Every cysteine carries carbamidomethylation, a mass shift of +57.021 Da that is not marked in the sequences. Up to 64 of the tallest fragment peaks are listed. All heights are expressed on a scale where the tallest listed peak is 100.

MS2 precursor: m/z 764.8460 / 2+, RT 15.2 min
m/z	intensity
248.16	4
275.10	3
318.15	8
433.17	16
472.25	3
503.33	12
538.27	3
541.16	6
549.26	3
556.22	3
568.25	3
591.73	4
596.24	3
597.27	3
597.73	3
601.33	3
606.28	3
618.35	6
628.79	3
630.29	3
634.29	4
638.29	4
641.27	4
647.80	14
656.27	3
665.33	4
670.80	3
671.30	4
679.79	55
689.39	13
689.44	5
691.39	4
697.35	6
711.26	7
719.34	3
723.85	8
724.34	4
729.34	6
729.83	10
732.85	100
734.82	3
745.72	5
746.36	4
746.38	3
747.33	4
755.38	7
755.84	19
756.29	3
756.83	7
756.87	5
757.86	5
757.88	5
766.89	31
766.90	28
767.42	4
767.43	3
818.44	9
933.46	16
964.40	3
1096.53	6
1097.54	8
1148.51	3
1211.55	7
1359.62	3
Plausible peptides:
#1 AVM[Oxidation]DYDEADRVTK, 0.99
Error: -6.6 ppm; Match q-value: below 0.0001; Neutral mass: 1527.677 Da
Ions assigned: 732.85 precursor-CH4SO 2+, 679.79 y11 2+, 755.84 precursor-H2O 2+, 433.17 b4, 933.46 y8, 647.80 y11-CH4SO 2+, 689.39 y6, 503.33 y4, 818.44 y7, 318.15 b3, 1097.54 y9 13C, 1211.55 y10, 711.26 b6, 618.35 y5, 1096.53 y9, 729.34 y12 2+, 641.27 b11 2+, 248.16 y2, 591.73 b10 2+, 671.30 y11-NH3 2+, 568.25 a5, 596.24 b5, 606.28 y10 2+, 670.80 y11-H2O 2+, 597.27 y10-H2O 2+, 601.33 y5-NH3

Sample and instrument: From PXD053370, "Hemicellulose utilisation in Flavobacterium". Taxonomy: Flavobacterium sp. F52. Recorded for this sample: strain: DSM2064 (UW101); material: whole cells; medium: minimal A medium with xyloglucan. The digesting enzyme was trypsin. MS/MS acquired on Orbitrap Fusion.